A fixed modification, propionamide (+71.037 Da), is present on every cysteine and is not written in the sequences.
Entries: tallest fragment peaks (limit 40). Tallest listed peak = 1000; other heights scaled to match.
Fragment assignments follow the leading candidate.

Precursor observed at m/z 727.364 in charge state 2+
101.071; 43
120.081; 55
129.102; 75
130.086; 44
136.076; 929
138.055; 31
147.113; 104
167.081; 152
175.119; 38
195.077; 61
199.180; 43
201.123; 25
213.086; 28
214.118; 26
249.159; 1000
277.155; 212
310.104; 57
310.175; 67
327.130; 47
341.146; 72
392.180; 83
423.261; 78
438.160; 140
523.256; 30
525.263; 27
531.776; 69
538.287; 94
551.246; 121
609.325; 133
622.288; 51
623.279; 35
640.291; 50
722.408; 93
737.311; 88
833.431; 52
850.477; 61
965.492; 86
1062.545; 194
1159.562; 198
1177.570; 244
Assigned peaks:
147.113: y(1) +K
310.175: y(2) +Y
423.261: y(3) +L
538.287: y(4) +D
609.325: y(5) +A
722.408: y(6) +L
965.492: y(8) +DQ
1062.545: y(9) +P
531.776: y(9)++
1177.570: y(10) +S[+27.9949]
277.155: b(2) +YI
392.180: b(3) +S[+27.9949]
129.102: y(1)-H2O
130.086: y(1)-NH3
1159.562: y(10)-H2O
249.159: a(2)
195.077: int. S[+27.9949]P-H2O
213.086: int. S[+27.9949]P
341.146: int. PDQ
525.263: int. PDQLA
640.291: int. PDQLAD
101.071: imm Q
136.076: imm Y
Best hit: YIS[+27.9949]PDQLADLYK (high)
Elemental formula: C67H100N14O22
Monoisotopic mass: 1452.7137 Da
Bond coverage: 9 of 11
Organism: Homo sapiens
Order not shown by the fragments: Y1-I2, D5-Q6

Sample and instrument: This one is from Homo sapiens. Sample conditions: material: brain tissue, Brodmann area 39; extract: sarkosyl-insoluble fraction; clinical group: progressive supranuclear palsy. The digest was prepared with trypsin. Peptides were fragmented with HCD and the spectra were recorded on Q Exactive HF.